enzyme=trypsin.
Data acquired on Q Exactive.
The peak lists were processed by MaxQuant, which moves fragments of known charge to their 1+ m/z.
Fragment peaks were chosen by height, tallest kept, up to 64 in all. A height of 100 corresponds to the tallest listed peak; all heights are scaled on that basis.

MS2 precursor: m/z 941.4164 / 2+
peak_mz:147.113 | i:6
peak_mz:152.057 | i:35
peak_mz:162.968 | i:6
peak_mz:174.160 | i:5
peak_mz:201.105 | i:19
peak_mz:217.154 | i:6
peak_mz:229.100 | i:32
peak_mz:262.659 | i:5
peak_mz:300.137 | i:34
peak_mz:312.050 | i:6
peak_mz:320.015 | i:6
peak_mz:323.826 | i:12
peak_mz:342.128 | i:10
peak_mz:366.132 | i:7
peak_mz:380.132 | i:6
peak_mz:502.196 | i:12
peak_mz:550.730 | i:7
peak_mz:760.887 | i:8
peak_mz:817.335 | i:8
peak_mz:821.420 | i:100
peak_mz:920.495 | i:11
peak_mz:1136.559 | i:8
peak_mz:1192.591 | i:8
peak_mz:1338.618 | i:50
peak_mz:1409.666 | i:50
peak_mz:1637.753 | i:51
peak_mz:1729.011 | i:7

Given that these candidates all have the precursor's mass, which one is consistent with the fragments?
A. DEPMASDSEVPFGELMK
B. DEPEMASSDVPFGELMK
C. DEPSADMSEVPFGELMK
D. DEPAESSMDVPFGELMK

Choice A (DEPMASDSEVPFGELMK).

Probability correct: 99%
Fragment annotation: 147.113 = y1, 201.105 = internal PM-CO, 229.100 = internal PM, 300.137 = internal PMA, 342.128 = b3, 502.196 = internal PMASD, 821.420 = y7, 920.495 = y8, 1136.559 = y10, 1338.618 = y12, 1409.666 = y13, 1637.753 = y15